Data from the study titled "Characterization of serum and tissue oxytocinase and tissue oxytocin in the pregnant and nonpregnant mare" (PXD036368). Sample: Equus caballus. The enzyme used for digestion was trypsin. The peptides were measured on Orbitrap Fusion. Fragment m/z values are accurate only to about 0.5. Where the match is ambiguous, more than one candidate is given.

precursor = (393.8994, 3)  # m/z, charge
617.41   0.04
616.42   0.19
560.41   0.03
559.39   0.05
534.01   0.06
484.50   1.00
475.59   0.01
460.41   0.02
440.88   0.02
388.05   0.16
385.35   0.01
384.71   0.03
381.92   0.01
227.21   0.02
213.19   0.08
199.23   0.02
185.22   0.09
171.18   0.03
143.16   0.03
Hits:
1. LVSGVANALAHK (prob. 0.90)
PTMs: none
Theoretical neutral mass: 1178.6772 Da
Mass error: -0.7 ppm
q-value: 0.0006
From protein: Globin B1 (LOC100068926, F6RF57)
Residues: 134-145
Protein's organism: Equus caballus
Stretches of unproven order: S3-K12
Peak identities:
185.22: a2
213.19: b2
388.05: precursor-H2O+++
484.50: y10++
534.01: y11++